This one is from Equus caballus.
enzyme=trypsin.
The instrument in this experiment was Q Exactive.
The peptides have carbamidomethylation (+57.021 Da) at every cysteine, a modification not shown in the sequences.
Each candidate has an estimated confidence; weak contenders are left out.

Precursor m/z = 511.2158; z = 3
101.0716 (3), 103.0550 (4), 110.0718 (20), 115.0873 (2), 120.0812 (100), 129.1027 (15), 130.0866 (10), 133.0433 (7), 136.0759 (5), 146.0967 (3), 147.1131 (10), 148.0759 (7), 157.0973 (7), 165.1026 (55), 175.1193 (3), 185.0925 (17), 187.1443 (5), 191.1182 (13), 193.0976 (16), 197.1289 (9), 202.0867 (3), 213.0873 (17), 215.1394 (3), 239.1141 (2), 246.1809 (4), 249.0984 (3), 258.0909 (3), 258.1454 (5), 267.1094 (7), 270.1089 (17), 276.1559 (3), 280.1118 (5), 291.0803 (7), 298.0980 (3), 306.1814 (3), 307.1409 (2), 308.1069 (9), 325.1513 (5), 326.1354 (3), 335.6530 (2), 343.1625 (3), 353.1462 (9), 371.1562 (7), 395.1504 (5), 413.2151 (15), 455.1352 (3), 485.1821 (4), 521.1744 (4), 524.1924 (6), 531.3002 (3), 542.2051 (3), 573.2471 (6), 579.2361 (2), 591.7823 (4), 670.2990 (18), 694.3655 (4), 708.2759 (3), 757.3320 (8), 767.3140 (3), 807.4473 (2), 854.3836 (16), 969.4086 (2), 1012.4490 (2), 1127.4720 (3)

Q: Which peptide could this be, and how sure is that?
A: FCPDGTPSPCHEK
Confidence: very high

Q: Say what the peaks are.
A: imm H (110.07); imm F (120.08); y1-H2O (129.10); y1-NH3 (130.09); imm C(cam) (133.04); y1 (147.11); int. PS-CO (157.10); int. PS (185.09); int. PD (213.09); int. HE-CO (239.11); int. HE-H2O (249.10); int. CP (258.09); y2-H2O (258.15); int. HE (267.11); int. PDG (270.11); y2 (276.16); a2 (280.11); int. CH (298.10); b2 (308.11); y5^2 (335.65); int. GTPS (343.16); int. PDGT (371.16); int. PCH (395.15); y3 (413.22); int. PCHE (524.19); y4 (573.25); int. PSPCH (579.24); y5 (670.30); int. PSPCHE (708.28); y6 (757.33); y7 (854.38); y9 (1012.45); y10 (1127.47)

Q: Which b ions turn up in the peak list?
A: b2.

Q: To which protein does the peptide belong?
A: Cartilage oligomeric matrix protein (COMP, F6U3D3), residues 232 to 244.

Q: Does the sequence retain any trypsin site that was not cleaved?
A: The peptide contains none.

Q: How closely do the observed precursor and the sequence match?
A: A theoretical m/z of 511.2150 puts the error at +1.6 ppm.